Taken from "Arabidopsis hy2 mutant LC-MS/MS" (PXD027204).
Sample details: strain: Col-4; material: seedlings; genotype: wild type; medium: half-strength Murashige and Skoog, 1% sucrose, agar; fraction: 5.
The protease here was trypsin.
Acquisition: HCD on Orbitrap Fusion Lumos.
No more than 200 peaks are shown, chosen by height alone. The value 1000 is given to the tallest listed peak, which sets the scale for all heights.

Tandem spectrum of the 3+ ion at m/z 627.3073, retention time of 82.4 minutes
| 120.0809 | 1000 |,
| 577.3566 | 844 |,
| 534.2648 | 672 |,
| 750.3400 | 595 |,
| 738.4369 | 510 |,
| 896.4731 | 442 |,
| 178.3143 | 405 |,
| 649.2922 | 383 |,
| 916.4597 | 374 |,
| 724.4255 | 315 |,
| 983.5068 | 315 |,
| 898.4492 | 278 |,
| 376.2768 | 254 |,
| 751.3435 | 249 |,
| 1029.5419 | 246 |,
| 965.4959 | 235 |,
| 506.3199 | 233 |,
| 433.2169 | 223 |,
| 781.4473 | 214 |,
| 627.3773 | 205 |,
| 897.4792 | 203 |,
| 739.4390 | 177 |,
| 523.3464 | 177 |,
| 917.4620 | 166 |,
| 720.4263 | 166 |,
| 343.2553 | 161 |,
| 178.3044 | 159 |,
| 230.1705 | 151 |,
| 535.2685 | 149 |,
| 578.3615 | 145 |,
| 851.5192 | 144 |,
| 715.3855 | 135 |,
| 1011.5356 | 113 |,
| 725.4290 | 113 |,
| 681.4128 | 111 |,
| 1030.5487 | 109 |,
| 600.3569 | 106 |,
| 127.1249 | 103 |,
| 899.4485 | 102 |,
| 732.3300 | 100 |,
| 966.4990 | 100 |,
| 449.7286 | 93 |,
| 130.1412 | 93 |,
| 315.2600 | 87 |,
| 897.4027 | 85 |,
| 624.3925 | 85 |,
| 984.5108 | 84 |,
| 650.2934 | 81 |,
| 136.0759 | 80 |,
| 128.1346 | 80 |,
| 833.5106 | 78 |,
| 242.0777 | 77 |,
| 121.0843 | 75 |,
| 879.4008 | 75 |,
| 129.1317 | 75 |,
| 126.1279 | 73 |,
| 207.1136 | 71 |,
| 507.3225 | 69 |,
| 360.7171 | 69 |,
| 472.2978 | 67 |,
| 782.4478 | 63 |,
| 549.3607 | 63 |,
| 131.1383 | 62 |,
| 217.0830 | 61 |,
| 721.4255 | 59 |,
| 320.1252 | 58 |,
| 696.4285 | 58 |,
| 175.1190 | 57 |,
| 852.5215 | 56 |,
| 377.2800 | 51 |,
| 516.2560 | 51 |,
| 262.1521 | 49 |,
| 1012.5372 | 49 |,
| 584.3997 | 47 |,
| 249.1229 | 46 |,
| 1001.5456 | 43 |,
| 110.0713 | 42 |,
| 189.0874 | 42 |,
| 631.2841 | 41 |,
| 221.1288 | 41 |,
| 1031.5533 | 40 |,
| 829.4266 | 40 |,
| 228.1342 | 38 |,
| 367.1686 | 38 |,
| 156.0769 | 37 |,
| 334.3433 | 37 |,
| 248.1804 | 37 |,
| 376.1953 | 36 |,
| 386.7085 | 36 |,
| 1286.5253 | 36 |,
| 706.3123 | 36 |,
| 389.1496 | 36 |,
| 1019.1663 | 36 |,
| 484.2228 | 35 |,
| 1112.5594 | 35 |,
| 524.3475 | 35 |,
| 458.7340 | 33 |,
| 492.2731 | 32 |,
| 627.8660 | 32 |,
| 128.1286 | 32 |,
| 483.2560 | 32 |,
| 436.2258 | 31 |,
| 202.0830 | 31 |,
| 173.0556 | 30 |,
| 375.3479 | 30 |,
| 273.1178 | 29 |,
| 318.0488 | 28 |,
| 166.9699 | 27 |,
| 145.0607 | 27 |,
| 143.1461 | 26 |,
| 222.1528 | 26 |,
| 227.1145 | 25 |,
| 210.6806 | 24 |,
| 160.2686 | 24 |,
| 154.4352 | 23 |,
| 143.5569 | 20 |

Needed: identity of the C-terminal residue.
Residue: arginine (R).

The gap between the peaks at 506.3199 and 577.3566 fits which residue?
The gap amounts to 71.0367; the matching residue is alanine (A) at residue mass 71.0371.

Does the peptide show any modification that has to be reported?
Yes. On the peptide: a TMT 6/10/11-plex tag on the N-terminus.

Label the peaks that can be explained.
{"175.1190": "y1", "262.1521": "y2", "376.1953": "y3", "433.2169": "y4", "534.2648": "y5", "649.2922": "y6", "750.3400": "y7", "897.4027": "y8", "343.2553": "b1", "506.3199": "b2", "577.3566": "b3", "724.4255": "b4", "781.4473": "b5", "896.4731": "b6", "983.5068": "b7", "516.2560": "y5-H2O", "631.2841": "y6-H2O", "732.3300": "y7-H2O", "879.4008": "y8-H2O", "1286.5253": "y12-NH3", "965.4959": "b7-H2O", "1112.5594": "b8-H2O", "315.2600": "a1", "549.3607": "a3", "696.4285": "a4", "145.0607": "int GD-CO", "173.0556": "int GD", "189.0874": "int TD-CO", "202.0830": "int NS", "217.0830": "int TD", "221.1288": "int FT-CO", "249.1229": "int FT", "273.1178": "int TGN", "320.1252": "int FGD", "120.0809": "imm F", "136.0759": "imm Y", "230.1705": "whole tag", "126.1279": "reporter", "127.1249": "reporter", "128.1286": "reporter", "128.1346": "reporter", "129.1317": "reporter", "130.1412": "reporter", "131.1383": "reporter", "121.0843": "imm F isotope", "507.3225": "b2 isotope", "535.2685": "y5 isotope", "578.3615": "b3 isotope", "650.2934": "y6 isotope", "725.4290": "b4 isotope", "751.3435": "y7 isotope", "782.4478": "b5 isotope", "897.4792": "b6 isotope", "966.4990": "b7-H2O isotope", "984.5108": "b7 isotope"}

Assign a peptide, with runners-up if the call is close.
(tmt)-IYAFGDSFTDTGNSR
Conf.: 0.99